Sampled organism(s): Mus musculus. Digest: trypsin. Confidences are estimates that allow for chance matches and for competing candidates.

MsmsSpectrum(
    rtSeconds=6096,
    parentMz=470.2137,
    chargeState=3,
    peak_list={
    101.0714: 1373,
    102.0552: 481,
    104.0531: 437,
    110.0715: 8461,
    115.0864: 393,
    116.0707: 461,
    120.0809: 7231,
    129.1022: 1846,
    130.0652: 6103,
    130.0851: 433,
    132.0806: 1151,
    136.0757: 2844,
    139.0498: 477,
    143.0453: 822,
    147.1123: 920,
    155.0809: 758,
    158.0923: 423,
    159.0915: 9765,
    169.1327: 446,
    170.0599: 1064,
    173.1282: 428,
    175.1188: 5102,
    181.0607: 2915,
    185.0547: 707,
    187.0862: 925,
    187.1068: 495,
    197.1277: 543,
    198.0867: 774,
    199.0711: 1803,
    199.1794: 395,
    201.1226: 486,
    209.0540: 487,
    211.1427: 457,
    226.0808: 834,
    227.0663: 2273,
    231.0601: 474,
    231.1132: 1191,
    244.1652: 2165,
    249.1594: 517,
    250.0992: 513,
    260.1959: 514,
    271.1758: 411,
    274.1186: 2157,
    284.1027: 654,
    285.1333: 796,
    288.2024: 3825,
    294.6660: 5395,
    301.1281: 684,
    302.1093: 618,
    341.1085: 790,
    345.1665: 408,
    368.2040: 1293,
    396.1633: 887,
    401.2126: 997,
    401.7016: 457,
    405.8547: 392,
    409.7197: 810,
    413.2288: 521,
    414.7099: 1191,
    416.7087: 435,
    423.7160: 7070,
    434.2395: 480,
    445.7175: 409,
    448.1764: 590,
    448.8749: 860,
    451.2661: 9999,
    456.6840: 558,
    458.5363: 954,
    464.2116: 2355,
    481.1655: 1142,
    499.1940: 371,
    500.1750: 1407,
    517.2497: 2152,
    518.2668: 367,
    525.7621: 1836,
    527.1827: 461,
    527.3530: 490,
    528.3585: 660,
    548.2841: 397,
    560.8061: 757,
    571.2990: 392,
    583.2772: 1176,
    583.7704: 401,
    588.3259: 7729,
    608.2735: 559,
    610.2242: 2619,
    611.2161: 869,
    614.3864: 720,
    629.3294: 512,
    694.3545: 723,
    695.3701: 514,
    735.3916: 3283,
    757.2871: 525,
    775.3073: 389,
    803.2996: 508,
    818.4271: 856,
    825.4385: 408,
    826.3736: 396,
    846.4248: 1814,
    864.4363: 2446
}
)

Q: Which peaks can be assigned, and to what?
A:
451.2661 y3
159.0915 imm W
110.0715 imm H
588.3259 y4
120.0809 imm F
423.7160 y6-H2O^2+
294.6660 y4^2+
175.1188 y1
288.2024 y2
735.3916 y5
136.0757 imm Y
864.4363 y6
464.2116 parent-H2O^3+
227.0663 b2-NH3
517.2497 y7-NH3^2+
525.7621 y7^2+
846.4248 y6-H2O
101.0714 a1
368.2040 y5^2+
583.2772 y8^2+
226.0808 b2-H2O
285.1333 internal FH
341.1085 b3-H2O
301.1281 internal HY
803.2996 b6-H2O
434.2395 y3-NH3
231.0601 internal DD
527.1827 b4-H2O
158.0923 y1-NH3
271.1758 y2-NH3
571.2990 y4-NH3

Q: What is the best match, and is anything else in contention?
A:
#1 QDDWT[Formyl]FHYLR (0.90)